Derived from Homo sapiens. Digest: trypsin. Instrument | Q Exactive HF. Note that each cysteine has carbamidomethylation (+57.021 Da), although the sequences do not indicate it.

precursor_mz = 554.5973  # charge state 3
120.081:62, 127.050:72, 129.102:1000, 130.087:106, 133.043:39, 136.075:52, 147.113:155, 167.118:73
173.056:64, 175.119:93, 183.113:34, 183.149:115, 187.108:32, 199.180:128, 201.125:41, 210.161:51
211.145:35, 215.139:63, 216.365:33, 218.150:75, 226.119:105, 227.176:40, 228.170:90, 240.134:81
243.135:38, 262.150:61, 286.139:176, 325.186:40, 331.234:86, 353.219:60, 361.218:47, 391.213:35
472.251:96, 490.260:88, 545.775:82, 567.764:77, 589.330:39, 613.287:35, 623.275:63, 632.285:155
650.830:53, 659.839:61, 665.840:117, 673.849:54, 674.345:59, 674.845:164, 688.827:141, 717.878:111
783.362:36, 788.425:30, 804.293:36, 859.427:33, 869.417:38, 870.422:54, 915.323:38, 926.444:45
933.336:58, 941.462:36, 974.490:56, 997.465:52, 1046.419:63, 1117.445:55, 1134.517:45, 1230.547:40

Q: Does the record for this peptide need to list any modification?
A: No modifications to list.

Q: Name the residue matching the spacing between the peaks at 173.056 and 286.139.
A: The gap amounts to 113.083; the matching residue is leucine or isoleucine (L/I) at residue mass 113.084.

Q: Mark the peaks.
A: {"147.113": "y1 +K", "218.150": "y2 +A", "331.234": "y3 +L", "788.425": "y7", "974.490": "y9 +AD", "1134.517": "y10 +C", "567.764": "y10^2", "632.285": "y11^2 +E", "688.827": "y12^2 +L", "173.056": "b2 +GD", "286.139": "b3 +L", "129.102": "y1-18", "130.087": "y1-17", "201.125": "y2-17", "623.275": "y11-18^2", "133.043": "imm C(cam)"}

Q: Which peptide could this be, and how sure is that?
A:
#1 GDLLECADDRADLAK | very high, 99%